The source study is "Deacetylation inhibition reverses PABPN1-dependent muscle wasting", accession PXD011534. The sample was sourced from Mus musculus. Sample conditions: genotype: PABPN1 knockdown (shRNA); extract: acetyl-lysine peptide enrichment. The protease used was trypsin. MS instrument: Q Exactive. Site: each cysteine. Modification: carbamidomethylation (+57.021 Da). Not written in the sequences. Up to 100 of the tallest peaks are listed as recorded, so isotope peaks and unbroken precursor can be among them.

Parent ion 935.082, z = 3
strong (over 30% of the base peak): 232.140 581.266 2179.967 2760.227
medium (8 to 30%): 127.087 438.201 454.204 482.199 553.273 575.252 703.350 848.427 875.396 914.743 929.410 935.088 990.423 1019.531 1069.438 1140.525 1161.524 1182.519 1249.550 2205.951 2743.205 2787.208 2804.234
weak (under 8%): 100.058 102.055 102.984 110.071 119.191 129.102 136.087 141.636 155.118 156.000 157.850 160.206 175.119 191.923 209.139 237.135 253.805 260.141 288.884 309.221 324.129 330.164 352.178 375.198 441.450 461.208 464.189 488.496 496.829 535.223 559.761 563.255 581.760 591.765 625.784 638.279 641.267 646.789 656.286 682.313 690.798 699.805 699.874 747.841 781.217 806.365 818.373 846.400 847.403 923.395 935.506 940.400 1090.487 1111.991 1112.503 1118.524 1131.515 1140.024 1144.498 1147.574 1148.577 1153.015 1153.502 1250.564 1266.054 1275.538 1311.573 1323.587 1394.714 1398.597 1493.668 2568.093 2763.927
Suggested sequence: no confident match
Neutral mass: 2802.224 Da